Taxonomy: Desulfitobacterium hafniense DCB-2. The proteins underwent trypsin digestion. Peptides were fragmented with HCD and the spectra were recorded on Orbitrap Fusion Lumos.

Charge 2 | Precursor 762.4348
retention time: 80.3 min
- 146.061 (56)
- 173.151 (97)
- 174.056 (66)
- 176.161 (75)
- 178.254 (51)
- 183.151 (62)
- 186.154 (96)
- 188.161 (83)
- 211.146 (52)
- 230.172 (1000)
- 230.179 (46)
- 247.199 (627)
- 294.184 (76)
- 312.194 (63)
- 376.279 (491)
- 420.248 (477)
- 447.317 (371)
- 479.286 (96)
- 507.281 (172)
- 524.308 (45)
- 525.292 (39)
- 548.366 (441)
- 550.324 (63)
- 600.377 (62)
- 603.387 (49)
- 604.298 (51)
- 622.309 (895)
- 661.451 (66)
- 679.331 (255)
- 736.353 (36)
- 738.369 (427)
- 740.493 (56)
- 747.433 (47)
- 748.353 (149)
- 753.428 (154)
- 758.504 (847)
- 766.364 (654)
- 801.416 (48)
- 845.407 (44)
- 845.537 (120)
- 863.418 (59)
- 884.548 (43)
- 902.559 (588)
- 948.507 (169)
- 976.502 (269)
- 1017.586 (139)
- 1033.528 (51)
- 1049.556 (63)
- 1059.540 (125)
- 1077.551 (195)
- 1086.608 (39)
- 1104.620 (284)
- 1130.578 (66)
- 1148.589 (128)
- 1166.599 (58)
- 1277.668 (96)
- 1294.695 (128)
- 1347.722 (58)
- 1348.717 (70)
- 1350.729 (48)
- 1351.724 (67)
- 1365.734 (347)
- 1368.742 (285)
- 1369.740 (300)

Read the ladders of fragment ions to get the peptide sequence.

Converting the precursor at m/z 762.4348 (2+) to neutral mass gives 1522.855 Da.

Stepping through the y ions from the C-terminus, beginning from water plus a proton (19.018):
y1 376.279: +357.261 = K(+229.16)
y2 447.317: +71.038 = A
y3 548.366: +101.049 = T
y4 661.451: +113.085 = L/I
y5 758.504: +97.053 = P
y6 845.537: +87.033 = S
y7 902.559: +57.022 = G
y8 1017.586: +115.027 = D
y9 1104.620: +87.034 = S
Last y -> MH+ (whole peptide): 419.24 = W(+3.99) with the terminal +229.16

Series: b; read from: N-terminus; start: a proton (1.007):
b1 420.248: +419.241 = W(+3.99) with the terminal +229.16
b2 507.281: +87.033 = S
b3 622.309: +115.028 = D
b4 679.331: +57.022 = G
b5 766.364: +87.033 = S
b6 863.418: +97.054 = P
b7 976.502: +113.084 = L/I
b8 1077.551: +101.049 = T
b9 1148.589: +71.038 = A
Last b ion to MH+ minus water: 357.26 = K(+229.16)

Answer: the peptide is [TMT6plex]-W[Trp->Kynurenin]SDGSPLTAK[TMT6plex], with calculated mass 1522.840 Da. The mass differences alone cannot distinguish L from I.

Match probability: 90%
Identified fragments: 183.151 = internal PL-CO; 211.146 = internal PL; 230.172 = cleaved tag; 294.184 = internal PLT-H2O; 312.194 = internal PLT; 376.279 = y1; 420.248 = b1; 447.317 = y2; 479.286 = a2; 507.281 = b2; 548.366 = y3; 604.298 = b3-H2O; 622.309 = b3; 661.451 = y4; 679.331 = b4; 738.369 = a5; 740.493 = y5-H2O; 748.353 = b5-H2O; 753.428 = prec-H2O(2+); 758.504 = y5; 766.364 = b5; 845.407 = b6-H2O; 845.537 = y6; 863.418 = b6; 884.548 = y7-H2O; 902.559 = y7; 948.507 = a7; 976.502 = b7; 1017.586 = y8; 1049.556 = a8; 1059.540 = b8-H2O; 1077.551 = b8; 1086.608 = y9-H2O; 1104.620 = y9; 1130.578 = b9-H2O; 1148.589 = b9